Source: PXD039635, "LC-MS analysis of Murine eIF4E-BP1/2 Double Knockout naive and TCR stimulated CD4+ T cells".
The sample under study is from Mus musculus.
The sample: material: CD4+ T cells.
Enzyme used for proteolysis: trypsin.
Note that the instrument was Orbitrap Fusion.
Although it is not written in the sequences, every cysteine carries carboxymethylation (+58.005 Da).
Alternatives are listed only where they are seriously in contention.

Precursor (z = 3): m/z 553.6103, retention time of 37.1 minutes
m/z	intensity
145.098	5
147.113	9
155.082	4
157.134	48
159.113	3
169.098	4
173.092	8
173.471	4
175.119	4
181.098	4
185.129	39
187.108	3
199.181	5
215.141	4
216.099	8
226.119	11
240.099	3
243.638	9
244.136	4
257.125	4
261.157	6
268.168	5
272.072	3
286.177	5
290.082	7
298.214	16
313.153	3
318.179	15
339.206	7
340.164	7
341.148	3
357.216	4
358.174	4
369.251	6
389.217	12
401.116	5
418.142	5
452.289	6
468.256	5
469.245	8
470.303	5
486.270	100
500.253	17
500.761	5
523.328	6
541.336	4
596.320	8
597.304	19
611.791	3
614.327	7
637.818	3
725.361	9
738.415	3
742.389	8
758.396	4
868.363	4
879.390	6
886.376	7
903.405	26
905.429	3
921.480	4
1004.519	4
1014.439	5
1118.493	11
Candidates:
* ALLATASQCQQPAGNK | confident, 99%
Monoisotopic mass: 1657.8094 Da
Intensity explained: 78%
Bonds covered: 13 of 15
From protein: Adenylyl cyclase-associated protein 1 (Cap1, P40124)
Species: Mus musculus
Measured neutral mass: 1657.809 Da
Residues the ladder does not order: A1-L2, S7-Q8
Ions assigned: 145.098 = int AT-CO, 147.113 = y1, 155.082 = int AT-H2O, 157.134 = a2, 169.098 = int PA, 173.092 = int AT, 185.129 = b2, 216.099 = int SQ, 226.119 = int QP, 243.638 = y5++, 257.125 = int QQ, 261.157 = y2, 268.168 = int LAT-H2O, 286.177 = int LAT, 290.082 = int QC, 298.214 = b3, 318.179 = y3, 340.164 = int PAGN, 357.216 = int LATA, 369.251 = b4, 389.217 = y4, 418.142 = int QCQ, 452.289 = b5-H2O, 469.245 = y5-NH3, 470.303 = b5, 486.270 = y5, 523.328 = b6-H2O, 541.336 = b6, 597.304 = y6-NH3, 614.327 = y6, 725.361 = y7-NH3, 738.415 = b8-H2O, 742.389 = y7, 886.376 = y8-NH3, 903.405 = y8, 1014.439 = y9-NH3, 1118.493 = y10